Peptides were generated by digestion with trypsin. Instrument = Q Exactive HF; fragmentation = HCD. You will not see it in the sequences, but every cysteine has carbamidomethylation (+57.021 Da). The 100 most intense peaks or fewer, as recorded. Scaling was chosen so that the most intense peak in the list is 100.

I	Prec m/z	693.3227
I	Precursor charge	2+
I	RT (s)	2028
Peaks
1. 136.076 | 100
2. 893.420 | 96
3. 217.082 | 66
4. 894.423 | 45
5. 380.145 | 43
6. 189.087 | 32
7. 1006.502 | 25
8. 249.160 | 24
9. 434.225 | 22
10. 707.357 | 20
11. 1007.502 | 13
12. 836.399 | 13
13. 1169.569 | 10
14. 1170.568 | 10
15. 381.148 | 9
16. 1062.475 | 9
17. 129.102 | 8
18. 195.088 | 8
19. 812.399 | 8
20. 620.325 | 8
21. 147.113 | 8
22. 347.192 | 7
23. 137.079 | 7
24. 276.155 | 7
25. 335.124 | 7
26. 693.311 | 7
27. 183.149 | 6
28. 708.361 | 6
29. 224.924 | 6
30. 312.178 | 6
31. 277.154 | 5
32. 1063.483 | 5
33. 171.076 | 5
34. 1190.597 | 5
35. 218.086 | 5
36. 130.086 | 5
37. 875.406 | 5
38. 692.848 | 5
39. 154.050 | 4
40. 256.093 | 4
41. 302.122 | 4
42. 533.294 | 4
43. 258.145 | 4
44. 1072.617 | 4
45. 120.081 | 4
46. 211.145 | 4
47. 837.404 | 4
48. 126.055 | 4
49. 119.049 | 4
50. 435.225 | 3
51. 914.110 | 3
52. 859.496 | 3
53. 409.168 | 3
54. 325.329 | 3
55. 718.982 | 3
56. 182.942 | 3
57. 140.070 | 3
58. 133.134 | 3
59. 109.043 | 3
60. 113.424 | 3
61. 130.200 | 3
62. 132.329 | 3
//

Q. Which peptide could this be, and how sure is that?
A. SEYLGESSVSAEK
Assignment confidence: firm
Also possible: none

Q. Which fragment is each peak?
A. 129.102 (y1-H2O); 130.086 (y1-NH3); 136.076 (Imm-Y); 137.079 (Imm-Y 13C); 147.113 (y1); 189.087 (a2); 217.082 (b2); 218.086 (b2 13C); 249.160 (YL-CO internal); 258.145 (y2-H2O); 276.155 (y2); 277.154 (YL internal); 347.192 (y3); 380.145 (b3); 381.148 (b3 13C); 434.225 (y4); 435.225 (y4 13C); 533.294 (y5); 620.325 (y6); 707.357 (y7); 708.361 (y7 13C); 836.399 (y8); 837.404 (y8 13C); 875.406 (y9-H2O); 893.420 (y9); 894.423 (y9 13C); 1006.502 (y10); 1007.502 (y10 13C); 1169.569 (y11); 1170.568 (y11 13C)

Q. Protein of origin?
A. Riboflavin biosynthesis protein PYRR, chloroplastic (PYRR, Q9STY4, Arabidopsis thaliana), residues 583 to 595; number of other genes with the same peptide: 4.